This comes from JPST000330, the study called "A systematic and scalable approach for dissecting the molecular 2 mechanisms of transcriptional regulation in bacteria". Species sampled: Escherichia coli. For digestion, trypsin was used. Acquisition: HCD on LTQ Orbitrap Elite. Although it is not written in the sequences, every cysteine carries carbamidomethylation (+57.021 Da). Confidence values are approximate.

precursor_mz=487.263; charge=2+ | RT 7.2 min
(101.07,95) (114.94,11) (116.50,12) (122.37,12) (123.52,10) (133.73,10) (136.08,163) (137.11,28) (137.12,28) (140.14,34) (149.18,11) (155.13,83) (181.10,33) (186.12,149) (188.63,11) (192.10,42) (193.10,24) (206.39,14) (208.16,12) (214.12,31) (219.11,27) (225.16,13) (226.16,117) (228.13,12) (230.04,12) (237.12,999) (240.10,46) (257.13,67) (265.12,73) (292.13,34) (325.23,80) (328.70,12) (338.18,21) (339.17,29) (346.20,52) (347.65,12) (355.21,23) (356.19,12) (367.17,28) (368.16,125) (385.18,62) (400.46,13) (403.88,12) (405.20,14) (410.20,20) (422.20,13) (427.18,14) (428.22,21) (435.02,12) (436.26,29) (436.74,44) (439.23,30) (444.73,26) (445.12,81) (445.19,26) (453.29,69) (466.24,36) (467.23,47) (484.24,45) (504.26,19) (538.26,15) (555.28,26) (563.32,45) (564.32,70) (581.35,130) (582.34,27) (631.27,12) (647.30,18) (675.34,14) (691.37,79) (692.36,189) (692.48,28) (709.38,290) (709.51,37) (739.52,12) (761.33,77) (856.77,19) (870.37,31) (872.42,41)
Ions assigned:
y1: 155.13
y2: 226.16
y3: 325.23
y4: 453.29
y5: 581.35
y6++: 355.21
b2: 265.12
y1-H2O: 137.12
y2-H2O: 208.16
y4-NH3: 436.26
y5-NH3: 564.32
y7-NH3++: 428.22
a2: 237.12
QV internal: 228.13
QQ internal: 257.13
YQ internal: 292.13
QQV internal: 356.19
QQQ internal: 385.18
imm. Q: 101.07
imm. Y: 136.08
Top candidate: TYQQQVAK(+8)
Estimated confidence: very high, 99%
Formula: C36[13C]6H68N10[15N]2O14 | Explained intensity: 50% | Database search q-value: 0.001 | Protein: Serine hydroxymethyltransferase (glyA, Q8XA55) | Residues: 286-293 | Taxon: Escherichia coli | Order not shown by the fragments: T1-Y2